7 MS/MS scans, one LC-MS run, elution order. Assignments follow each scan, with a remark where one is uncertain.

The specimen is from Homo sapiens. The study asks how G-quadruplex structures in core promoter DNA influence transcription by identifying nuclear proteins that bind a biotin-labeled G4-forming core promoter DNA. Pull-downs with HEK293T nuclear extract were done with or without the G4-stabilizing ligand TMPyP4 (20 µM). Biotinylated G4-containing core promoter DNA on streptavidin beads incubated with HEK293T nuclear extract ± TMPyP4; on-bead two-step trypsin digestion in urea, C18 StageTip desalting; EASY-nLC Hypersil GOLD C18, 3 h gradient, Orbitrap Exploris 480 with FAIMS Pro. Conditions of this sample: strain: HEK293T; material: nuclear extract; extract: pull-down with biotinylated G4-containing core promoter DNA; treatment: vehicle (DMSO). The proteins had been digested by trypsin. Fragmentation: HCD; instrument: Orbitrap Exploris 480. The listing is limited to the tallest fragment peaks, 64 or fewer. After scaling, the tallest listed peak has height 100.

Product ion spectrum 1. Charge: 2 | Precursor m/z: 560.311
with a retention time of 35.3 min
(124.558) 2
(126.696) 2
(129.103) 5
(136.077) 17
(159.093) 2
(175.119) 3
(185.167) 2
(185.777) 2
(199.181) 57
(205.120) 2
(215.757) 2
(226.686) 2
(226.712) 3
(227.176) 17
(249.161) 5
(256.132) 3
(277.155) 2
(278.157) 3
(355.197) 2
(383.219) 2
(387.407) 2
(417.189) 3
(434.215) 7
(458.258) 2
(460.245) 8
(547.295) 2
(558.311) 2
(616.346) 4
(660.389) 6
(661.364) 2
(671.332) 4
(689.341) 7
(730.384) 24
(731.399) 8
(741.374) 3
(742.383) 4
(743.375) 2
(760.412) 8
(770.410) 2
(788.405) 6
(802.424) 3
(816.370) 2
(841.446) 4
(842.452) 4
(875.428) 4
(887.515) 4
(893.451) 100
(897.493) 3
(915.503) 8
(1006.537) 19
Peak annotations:
y2 +VS: 205.120
y5 +PGT: 460.245
y6 +R: 616.346
y7 +N: 730.384
y8 +Y: 893.451
y9 +L: 1006.537
b2 +LL: 227.176
b5 +YNR: 660.389
b8 +PGT: 915.503
b8(2+): 458.258
y8-18: 875.428
b8-18: 897.493
a2: 199.181
a8: 887.515
internal LY-28: 249.161
internal PGT: 256.132
internal LY: 277.155
internal PGTV: 355.197
internal YNR: 434.215
Y immonium: 136.077
Peptide candidates:
1. LLYNRPGTVS	0.99
Intensity explained: 75%
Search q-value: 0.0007
Order taken from the database: P6-T8, V9-S10

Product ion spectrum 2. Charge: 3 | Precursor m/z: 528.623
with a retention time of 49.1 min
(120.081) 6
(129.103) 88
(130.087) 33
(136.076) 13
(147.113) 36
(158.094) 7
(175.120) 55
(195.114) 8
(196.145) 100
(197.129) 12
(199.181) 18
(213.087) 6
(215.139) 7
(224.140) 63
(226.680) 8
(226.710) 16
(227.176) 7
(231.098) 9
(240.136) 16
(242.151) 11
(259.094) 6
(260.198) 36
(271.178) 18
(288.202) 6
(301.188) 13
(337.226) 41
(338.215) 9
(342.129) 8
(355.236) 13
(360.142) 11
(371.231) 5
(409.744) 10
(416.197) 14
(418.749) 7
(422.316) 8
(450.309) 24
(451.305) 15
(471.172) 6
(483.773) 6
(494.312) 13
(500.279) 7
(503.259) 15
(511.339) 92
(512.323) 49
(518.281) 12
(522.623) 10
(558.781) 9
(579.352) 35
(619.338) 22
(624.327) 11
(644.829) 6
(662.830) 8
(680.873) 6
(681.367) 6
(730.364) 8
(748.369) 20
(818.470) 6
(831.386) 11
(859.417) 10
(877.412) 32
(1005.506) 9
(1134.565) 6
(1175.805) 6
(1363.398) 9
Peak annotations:
y1 +K: 147.113
y2 +L: 260.198
y4 +EE: 518.281
y5 +T: 619.338
y6 +E: 748.369
y7 +E: 877.412
y8 +K: 1005.506
y8(2+): 503.259
y9(2+) +E(-18.01): 558.781
b2 +QI: 242.151
b3 +I: 355.236
b5 +LE(-18.01): 579.352
b7(2+) +KE: 418.749
b11(2+): 662.830
y1-18: 129.103
y1-17: 130.087
y3-18: 371.231
y4-18: 500.279
y6-18: 730.364
y7-18: 859.417
b2-18: 224.140
b3-18: 337.226
b4-18: 450.309
b7-18: 818.470
b7-18(2+): 409.744
parent-18(3+): 522.623
internal II-28: 199.181
internal ET-18: 213.087
internal II: 227.176
internal ET: 231.098
internal E(-18.01)K: 240.136
internal EE: 259.094
internal EET-18: 342.129
internal EET: 360.142
Peptide candidates:
1. QIILE(-18.01)KEETEELK	0.90
Intensity explained: 55%
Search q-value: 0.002
Order taken from the database: Q1-I2

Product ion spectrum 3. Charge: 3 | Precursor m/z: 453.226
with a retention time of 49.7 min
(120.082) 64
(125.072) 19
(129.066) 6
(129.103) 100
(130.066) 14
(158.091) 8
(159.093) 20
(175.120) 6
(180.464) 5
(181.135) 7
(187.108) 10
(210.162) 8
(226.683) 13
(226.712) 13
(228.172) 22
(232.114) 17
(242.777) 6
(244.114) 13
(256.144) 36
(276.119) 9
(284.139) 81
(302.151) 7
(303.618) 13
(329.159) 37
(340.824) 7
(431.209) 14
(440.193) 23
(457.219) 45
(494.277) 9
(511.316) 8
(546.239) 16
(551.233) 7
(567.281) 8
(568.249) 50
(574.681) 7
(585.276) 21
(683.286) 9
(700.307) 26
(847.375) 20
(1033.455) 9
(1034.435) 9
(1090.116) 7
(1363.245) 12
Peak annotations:
y1 +R: 175.120
y3 +N(-17.03)G: 329.159
y4 +Q: 457.219
y5 +Q: 585.276
y6 +D: 700.307
y7 +F: 847.375
y8 +W: 1033.455
b2 +KV: 228.172
y1-17: 158.091
y4-17: 440.193
y5-17: 568.249
y6-17: 683.286
b2-18: 210.162
b4-17: 494.277
internal PW-28: 256.144
internal PW: 284.139
internal PWF: 431.209
internal PWFD: 546.239
F immonium: 120.082
W immonium: 159.093
Peptide candidates:
1. KVPWFDQQN(-17.03)GR	0.70
2. another sequence or form	0.30

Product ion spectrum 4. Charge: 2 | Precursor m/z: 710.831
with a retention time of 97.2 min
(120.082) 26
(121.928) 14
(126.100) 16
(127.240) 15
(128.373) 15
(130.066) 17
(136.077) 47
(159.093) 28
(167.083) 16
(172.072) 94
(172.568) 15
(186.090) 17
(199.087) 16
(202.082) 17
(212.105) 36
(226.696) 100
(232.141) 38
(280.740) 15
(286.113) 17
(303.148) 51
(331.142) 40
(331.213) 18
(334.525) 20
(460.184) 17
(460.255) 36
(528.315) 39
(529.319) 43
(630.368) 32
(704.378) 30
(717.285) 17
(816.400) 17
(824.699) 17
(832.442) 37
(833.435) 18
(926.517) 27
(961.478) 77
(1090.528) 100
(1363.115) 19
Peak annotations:
y2 +GR: 232.141
y3 +V: 331.213
y4 +E: 460.255
y6 +MI: 704.378
y7 +Q: 832.442
y8 +E: 961.478
y9 +E: 1090.528
b2 +(+57.02)-SW: 331.142
b3 +E: 460.184
b5 +EQ: 717.285
a2: 303.148
W immonium: 159.093
Peptide candidates:
1. (+57.02)-SWEEQMIEVGR	0.70
2. another sequence or form	0.30

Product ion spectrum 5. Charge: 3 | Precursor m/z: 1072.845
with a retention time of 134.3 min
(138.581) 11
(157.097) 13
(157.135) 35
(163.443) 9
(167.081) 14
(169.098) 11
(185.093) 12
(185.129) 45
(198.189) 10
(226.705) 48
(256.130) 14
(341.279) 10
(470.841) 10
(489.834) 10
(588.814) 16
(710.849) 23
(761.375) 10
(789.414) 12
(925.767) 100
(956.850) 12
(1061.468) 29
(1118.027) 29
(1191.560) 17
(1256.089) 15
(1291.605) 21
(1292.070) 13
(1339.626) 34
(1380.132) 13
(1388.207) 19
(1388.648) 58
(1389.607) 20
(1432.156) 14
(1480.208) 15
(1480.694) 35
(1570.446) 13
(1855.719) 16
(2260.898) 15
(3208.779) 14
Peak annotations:
y16(2+): 1061.468
y17(2+) +I: 1118.027
y18(2+) +F: 1191.560
y19(2+) +E: 1256.089
y20(2+) +A: 1291.605
y22(2+) +PP: 1388.648
y23(2+) +S: 1432.156
y24(2+) +P: 1480.694
b2 +AL: 185.129
y6-17: 789.414
y22-17(2+): 1380.132
a2: 157.135
internal APS: 256.130
Peptide candidates:
1. ALAPSPPAEFIYYC(+57.02)VDEDELQ(+0.98)PYTNRR via the M+1 peak	0.45
2. ALAPSPPAEFIYYC(+57.02)VDEDELQPYTN(+0.98)RR via the M+1 peak	0.45

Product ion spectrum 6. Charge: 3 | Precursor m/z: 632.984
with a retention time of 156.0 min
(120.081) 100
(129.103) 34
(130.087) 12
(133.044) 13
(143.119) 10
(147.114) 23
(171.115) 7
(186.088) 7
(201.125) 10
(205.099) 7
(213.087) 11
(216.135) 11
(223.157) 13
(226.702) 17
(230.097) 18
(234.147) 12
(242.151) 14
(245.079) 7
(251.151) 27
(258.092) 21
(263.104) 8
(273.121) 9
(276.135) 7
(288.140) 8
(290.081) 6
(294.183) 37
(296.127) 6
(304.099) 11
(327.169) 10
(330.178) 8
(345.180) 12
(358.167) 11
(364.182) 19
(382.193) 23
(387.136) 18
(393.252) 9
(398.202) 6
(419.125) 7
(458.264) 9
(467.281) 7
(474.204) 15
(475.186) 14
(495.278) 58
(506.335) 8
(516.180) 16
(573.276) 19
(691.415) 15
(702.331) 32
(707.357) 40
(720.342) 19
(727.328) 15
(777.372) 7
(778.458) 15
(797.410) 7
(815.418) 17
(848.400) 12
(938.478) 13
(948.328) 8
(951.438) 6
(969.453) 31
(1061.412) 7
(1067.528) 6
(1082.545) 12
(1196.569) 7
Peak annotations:
y1 +K: 147.114
y2 +S: 234.147
y3 +E(-18.01): 345.180
y4 +I: 458.264
y6 +ED: 702.331
y7 +L: 815.418
b2 +HL: 251.151
b3 +M: 382.193
b4 +L: 495.278
b6 +PD: 707.357
b8 +FD: 969.453
b9 +L: 1082.545
b12(2+) +LED: 720.342
y1-18: 129.103
y1-17: 130.087
y2-18: 216.135
y3-18: 327.169
y7-18: 797.410
b3-18: 364.182
b8-18: 951.438
a2: 223.157
a4: 467.281
internal PD: 213.087
internal ED: 245.079
internal DF: 263.104
internal PDFD: 475.186
F immonium: 120.081
Peptide candidates:
1. HLMLPDFDLLEDIE(-18.01)SK	0.80
2. HLMLPDFDLLEDIES(-18.01)K	0.10

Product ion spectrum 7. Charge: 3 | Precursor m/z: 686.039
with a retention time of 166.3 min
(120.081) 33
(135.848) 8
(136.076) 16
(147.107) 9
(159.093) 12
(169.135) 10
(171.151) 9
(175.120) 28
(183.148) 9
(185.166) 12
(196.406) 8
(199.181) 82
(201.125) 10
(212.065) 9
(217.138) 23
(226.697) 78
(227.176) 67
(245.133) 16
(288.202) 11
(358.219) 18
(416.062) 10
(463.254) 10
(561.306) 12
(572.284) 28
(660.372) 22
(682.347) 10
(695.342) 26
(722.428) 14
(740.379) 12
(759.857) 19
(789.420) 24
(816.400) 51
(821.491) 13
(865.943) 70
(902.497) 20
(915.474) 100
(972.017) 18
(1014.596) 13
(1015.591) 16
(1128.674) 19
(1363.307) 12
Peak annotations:
y1 +R: 175.120
y4 +YYA: 572.284
y11(2+): 695.342
y12(2+) +E: 759.857
y13(2+) +I: 816.400
y14(2+) +V: 865.943
y15(2+) +V: 915.474
y16(2+) +L: 972.017
b2 +IL: 227.176
a2: 199.181
Y immonium: 136.076
Peptide candidates:
1. ILVVIEPLLIDEDYYAR with a sodium ion in place of a proton (+21.982 Da) (unlocalised)	0.90